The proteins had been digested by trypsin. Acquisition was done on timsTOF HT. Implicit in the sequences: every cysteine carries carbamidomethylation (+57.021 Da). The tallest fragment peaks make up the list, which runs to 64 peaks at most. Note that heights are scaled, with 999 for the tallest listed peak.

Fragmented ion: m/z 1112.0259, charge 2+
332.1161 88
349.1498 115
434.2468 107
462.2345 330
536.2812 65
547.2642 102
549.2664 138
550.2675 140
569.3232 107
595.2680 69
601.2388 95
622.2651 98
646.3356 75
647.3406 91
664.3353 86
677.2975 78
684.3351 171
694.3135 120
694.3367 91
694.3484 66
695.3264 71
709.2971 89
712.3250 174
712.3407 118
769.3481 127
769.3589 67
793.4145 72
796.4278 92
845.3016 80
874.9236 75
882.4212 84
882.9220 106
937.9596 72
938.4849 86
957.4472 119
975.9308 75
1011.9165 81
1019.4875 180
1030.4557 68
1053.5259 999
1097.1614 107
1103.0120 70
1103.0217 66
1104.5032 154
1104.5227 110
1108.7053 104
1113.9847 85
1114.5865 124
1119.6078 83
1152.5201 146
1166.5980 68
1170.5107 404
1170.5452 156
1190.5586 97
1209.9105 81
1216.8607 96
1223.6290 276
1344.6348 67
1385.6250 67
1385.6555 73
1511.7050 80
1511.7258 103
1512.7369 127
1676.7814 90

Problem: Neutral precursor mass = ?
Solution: The neutral mass is 2222.037 Da, from (m/z − 1.00728) × 2.

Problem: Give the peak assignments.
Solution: 349.1498 b3, 462.2345 b4, 547.2642 y5, 549.2664 b5, 646.3356 y6, 684.3351 a6, 694.3135 b6-H2O, 712.3250 b6, 769.3481 b7, 793.4145 y7, 937.9596 y17 2+, 1019.4875 y18 2+, 1053.5259 y9, 1103.0217 precursor-H2O 2+, 1152.5201 b11-H2O, 1166.5980 y10, 1170.5107 b11, 1223.6290 y11, 1511.7258 y14, 1512.7369 y14 M+1, 1676.7814 b15

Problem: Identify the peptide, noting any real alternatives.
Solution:
* GQYISYGACGIPYFVADDVK - confident

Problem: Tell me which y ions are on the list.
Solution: y5, y6, y7, y9, y10, y11, y14, y17 and y18.